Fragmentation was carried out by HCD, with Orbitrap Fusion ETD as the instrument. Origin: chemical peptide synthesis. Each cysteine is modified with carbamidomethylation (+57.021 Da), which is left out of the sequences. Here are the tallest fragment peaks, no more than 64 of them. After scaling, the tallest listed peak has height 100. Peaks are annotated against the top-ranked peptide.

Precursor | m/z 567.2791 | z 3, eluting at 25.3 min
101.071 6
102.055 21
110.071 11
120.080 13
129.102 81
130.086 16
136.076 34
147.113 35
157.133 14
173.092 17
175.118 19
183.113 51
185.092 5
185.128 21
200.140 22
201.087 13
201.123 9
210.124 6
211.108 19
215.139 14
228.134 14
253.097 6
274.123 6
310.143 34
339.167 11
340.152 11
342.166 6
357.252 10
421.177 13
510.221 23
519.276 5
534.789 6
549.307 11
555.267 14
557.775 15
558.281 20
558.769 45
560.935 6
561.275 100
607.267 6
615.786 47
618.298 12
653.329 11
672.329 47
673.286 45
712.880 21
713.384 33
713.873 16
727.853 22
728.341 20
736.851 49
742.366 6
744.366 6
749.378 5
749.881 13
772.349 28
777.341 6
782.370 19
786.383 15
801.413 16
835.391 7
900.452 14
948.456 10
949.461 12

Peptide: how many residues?
Number of residues: 14.

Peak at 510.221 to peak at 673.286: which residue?
The gap comes to 163.065. The residue that fits is tyrosine (Y), residue mass 163.063.

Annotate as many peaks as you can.
y1+ +K 147.113
y2+ +M[Dioxidation] 310.143
y4+ +AE 510.221
y5+ +Y 673.286
y6+ +V 772.349
y7+ +K 900.452
y9++ +SE 558.769
y10++ +N 615.786
y11++ +L 672.329
y12++ +E 736.851
y13++ +V 786.383
b2+ +QV 228.134
y1-H2O+ 129.102
y1-NH3+ 130.086
y3-H2O+ 421.177
y10-NH3++ 607.267
y12-H2O++ 727.853
y12-NH3++ 728.341
b2-H2O+ 210.124
b2-NH3+ 211.108
b3-H2O+ 339.167
b3-NH3+ 340.152
b6-H2O+ 653.329
b7-H2O+ 782.370
a1+ 101.071
a2+ 200.140
p-H2O+++ 561.275
int(AE-CO) 173.092
int(AE) 201.087
imm(E) 102.055
imm(Y) 136.076

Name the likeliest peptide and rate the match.
* QVELNSEKVYAEM[Dioxidation]K (confidence 0.90)

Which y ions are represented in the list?
y1, y2, y4, y5, y6, y7, y9, y10, y11, y12 and y13.